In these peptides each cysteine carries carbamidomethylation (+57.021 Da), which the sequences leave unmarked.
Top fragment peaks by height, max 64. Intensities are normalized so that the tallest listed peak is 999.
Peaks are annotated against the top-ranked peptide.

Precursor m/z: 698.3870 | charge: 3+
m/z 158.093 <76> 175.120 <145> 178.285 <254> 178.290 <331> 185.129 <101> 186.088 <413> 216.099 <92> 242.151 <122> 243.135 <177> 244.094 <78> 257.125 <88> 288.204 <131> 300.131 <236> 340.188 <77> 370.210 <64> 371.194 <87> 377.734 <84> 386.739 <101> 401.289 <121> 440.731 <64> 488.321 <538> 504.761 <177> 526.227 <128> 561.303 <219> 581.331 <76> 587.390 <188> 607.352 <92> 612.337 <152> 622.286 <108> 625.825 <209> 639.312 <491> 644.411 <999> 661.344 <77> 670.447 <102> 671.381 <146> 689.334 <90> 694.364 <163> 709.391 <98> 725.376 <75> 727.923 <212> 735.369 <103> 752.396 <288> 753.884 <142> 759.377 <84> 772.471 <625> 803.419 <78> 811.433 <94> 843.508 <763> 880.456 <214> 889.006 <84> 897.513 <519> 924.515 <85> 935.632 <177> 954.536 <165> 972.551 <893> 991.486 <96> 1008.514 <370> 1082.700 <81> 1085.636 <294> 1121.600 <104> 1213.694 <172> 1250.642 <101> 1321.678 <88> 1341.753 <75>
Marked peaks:
| m/z | ion |
|---|---|
| 158.093 | a2 |
| 175.120 | y1 |
| 186.088 | b2 |
| 242.151 | int(LQ) |
| 243.135 | int(EI) |
| 257.125 | int(QQ) |
| 288.204 | y2 |
| 300.131 | b3 |
| 340.188 | int(PEI) |
| 370.210 | int(LQQ) |
| 371.194 | int(QLE) |
| 377.734 | y7-18(2+) |
| 386.739 | y7(2+) |
| 401.289 | y3 |
| 488.321 | y4 |
| 526.227 | b5 |
| 581.331 | int(PEILQ) |
| 587.390 | y5 |
| 607.352 | y11(2+) |
| 622.286 | b6-17 |
| 639.312 | b6 |
| 644.411 | y6 |
| 671.381 | y12(2+) |
| 709.391 | int(PEILQQ) |
| 727.923 | y13(2+) |
| 735.369 | b7-17 |
| 752.396 | b7 |
| 772.471 | y7 |
| 843.508 | y8 |
| 880.456 | b8 |
| 889.006 | y16-17(2+) |
| 897.513 | y16(2+) |
| 954.536 | y17(2+) |
| 972.551 | y9 |
| 991.486 | b9-17 |
| 1008.514 | b9 |
| 1085.636 | y10 |
| 1121.600 | b10 |
| 1213.694 | y11 |
| 1250.642 | b11 |
| 1321.678 | b12 |
| 1341.753 | y12 |
Best match: NANPEILQQLEAQGVSILR 99%
Chemical formula: C90H153N27O30; Error: +5.5 ppm; Intensity explained: 77%; Bonds covered: 16 of 18; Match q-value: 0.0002; Source protein: HTH-type transcriptional regulator UlaR (ulaR, P0A9W2); Residues: 232-250; Taxon: Escherichia coli; Measured neutral mass: 2092.139 Da; Residues whose order the peaks leave open: N1-A2, P4-E5

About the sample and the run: Organism of origin: Escherichia coli. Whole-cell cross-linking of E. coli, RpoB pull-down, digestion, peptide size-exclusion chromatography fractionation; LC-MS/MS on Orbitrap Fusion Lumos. Conditions of this sample: fraction: peptide SEC fraction 8. The digesting enzyme was trypsin. Fragmentation by HCD; spectra measured on Orbitrap Fusion Lumos.